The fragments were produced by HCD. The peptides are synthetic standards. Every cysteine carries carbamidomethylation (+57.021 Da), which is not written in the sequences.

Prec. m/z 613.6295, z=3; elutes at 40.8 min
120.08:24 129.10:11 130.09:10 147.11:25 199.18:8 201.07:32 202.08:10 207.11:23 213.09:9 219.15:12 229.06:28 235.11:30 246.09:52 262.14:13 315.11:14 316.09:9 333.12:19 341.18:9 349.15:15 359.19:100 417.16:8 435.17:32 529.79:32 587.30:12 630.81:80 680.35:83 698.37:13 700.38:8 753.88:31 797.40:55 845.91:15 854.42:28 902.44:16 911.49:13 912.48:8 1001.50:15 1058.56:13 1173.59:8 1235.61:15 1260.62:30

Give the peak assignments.
359.19: y3
680.35: y12²⁺
630.81: y11²⁺
797.40: y14²⁺
246.09: b2
529.79: y9²⁺
753.88: y13²⁺
235.11: int. SF
1260.62: y11
854.42: y15²⁺
229.06: b2-NH3
147.11: y1
120.08: imm F
207.11: int. SF-CO
333.12: b3
349.15: int. NSF
845.91: y15-NH3²⁺
315.11: b3-H2O
1058.56: y9
911.49: y8
698.37: y6
262.14: y2
587.30: y10²⁺
129.10: y1-H2O
130.09: y1-NH3
202.08: int. NS
316.09: b3-NH3
341.18: y3-H2O
213.09: int. PD
1173.59: y10

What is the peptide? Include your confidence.
- MNSFVSDFGRPLEPDK, probability 99%

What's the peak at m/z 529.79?
m/z: 529.79 | Ion: y9²⁺ | Description: the last 9 residues (FGRPLEPDK), charge 2+

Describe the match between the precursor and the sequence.
The deviation from the calculated m/z of 613.6296 is -0.1 ppm.